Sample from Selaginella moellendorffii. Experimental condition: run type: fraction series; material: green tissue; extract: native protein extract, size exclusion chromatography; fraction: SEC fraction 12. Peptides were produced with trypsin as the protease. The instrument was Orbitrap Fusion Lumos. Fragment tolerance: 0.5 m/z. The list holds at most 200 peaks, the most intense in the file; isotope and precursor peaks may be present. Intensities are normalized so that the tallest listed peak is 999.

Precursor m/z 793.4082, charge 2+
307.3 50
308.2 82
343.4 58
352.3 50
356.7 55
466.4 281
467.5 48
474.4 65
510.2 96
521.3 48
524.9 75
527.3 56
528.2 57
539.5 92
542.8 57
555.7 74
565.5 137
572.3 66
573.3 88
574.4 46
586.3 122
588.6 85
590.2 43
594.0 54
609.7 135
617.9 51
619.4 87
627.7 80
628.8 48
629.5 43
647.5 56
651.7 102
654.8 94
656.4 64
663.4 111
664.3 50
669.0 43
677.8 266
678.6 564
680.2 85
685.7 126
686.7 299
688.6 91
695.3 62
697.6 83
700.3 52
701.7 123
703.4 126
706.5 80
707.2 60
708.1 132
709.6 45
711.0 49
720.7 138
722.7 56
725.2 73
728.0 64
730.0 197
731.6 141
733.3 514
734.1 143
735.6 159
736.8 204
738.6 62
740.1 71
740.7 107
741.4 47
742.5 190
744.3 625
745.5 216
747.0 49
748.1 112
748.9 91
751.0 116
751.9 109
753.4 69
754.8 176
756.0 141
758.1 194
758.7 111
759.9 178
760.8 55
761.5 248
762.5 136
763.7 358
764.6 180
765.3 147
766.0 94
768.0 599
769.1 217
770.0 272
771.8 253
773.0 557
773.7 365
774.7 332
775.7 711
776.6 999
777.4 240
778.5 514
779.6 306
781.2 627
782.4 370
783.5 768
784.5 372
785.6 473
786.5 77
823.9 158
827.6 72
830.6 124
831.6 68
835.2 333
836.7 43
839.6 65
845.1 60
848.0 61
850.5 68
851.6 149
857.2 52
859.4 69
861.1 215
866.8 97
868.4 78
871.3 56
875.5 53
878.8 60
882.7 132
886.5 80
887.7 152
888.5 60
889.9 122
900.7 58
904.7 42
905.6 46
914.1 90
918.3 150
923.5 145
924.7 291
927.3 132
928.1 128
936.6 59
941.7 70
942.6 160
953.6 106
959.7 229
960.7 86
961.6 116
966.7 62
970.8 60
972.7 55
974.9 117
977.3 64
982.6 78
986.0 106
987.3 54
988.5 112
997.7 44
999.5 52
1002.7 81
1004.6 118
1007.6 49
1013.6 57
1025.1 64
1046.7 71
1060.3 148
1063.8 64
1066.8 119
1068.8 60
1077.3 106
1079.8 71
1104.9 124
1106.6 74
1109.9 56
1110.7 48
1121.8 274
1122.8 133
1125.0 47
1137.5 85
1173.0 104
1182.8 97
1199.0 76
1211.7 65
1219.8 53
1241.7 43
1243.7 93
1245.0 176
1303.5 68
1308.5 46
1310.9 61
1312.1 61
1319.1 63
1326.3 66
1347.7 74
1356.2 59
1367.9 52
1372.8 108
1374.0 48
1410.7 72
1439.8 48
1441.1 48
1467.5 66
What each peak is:
- y5, 573.3
- y7 +EK, 830.6
- y8 +E, 959.7
- y11 +ANV, 1243.7
- b5, 528.2
- b9, 1013.6
- b13, 1439.8
- b5-H2O, 510.2
- b8-NH3, 868.4
- y7 isotope, 831.6
- y8 isotope, 960.7
Candidates, best first:
* TIQANVEEKPAEEK: 90%
Molecular formula: C67H112N18O26
Monoisotopic mass: 1584.7995 Da
Error: +1.5 ppm
Matched intensity: 4%
Species: Selaginella moellendorffii
Order not shown by the fragments: T1-Q3, A4-N5, E8-K9, P10-E13